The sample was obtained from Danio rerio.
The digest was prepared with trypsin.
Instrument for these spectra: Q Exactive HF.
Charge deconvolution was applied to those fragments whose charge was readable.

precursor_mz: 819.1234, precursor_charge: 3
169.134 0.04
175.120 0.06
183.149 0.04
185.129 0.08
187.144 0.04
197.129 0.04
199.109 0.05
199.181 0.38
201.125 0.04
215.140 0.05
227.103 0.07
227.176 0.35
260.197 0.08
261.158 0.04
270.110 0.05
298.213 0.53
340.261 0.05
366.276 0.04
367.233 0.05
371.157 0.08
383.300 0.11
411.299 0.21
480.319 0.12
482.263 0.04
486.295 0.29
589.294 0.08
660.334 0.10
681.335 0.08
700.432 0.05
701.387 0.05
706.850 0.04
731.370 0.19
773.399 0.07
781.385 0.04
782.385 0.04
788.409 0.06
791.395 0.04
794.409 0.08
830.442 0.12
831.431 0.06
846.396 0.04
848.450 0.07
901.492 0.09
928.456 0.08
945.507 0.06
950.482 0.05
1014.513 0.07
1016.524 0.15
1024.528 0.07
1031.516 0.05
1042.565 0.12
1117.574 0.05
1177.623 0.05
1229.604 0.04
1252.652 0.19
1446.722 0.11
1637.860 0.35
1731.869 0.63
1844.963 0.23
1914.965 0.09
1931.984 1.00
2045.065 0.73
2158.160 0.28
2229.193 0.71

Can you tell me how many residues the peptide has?
Length: 23 residues.

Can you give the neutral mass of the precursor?
From (m/z − 1.00728) × 3 we get 2454.348 Da.

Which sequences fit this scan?
LLALLSLGEVGHHVDLSSQPELK (0.99)

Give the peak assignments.
y18 at 1931.984, y19 at 2045.065, y21 at 2229.193, y16 at 1731.869, b3 at 298.213, a2 at 199.181, b2 at 227.176, y4 at 486.295, y20 at 2158.160, y17 at 1844.963, b4 at 411.299, y11 at 1252.652, y9 at 1016.524, a4 at 383.300, y13 at 1446.722, y8 at 901.492, y18-NH3 at 1914.965, internal-LA at 185.129, y2 at 260.197, internal-PE at 227.103, y14++ at 773.399, y19-NH3++ at 1014.513, y7 at 788.409, internal-PE-CO at 199.109, y6 at 701.387, internal-LS at 201.125

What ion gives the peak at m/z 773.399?
Peak at m/z 773.399, assigned y14++: the last 14 residues (VGHHVDLSSQPELK), charge 2+.

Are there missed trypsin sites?
None were missed.